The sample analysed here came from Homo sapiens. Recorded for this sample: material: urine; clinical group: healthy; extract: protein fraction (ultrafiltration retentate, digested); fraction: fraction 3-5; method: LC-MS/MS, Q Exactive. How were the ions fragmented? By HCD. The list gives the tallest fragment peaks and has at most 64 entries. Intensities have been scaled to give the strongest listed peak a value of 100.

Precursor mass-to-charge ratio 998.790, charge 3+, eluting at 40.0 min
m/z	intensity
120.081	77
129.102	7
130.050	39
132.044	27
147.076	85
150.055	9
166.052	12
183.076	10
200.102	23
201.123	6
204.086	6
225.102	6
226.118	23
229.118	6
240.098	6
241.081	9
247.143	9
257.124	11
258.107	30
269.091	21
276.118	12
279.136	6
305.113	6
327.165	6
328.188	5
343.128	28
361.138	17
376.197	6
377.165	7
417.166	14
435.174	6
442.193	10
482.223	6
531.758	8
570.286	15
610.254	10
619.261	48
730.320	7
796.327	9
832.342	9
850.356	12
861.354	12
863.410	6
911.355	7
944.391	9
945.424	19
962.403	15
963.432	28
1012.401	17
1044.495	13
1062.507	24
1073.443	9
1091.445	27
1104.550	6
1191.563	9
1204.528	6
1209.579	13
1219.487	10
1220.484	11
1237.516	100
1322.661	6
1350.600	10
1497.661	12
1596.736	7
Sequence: FC(+57.02)KAQGFTEDTIVFLPQTDKC(+57.02)MTEQ (prob. 0.90)
Modifications: carbamidomethylation on C2 and carbamidomethylation on C21 | Molecular formula: C130H200N32O43S3 | Share of listed intensity explained: 56% | Bonds covered: 10 of 24 | Protein: Prostaglandin-H2 D-isomerase (PTGDS, P41222) | Location: 166-190 | Measured neutral mass: 2993.348 Da | Residues whose order the peaks leave open: F1-I12, P16-Q17, K20-M22
Peaks accounted for:
  147.076 y1 +Q
  276.118 y2 +E
  377.165 y3 +T
  796.327 y6 +KC(+57.02)M
  911.355 y7 +D
  1012.401 y8 +T
  1237.516 y10 +PQ
  619.261 y10++
  1350.600 y11 +L
  1497.661 y12 +F
  1596.736 y13 +V
  130.050 y1-NH3
  258.107 y2-H2O
  1220.484 y10-NH3
  610.254 y10-H2O++
  200.102 internal AQ
  226.118 internal PQ
  247.143 internal VF
  257.124 internal AQG
  327.165 internal PQT
  442.193 internal PQTD
  570.286 internal PQTDK
  730.320 internal PQTDKC(+57.02)
  120.081 immonium F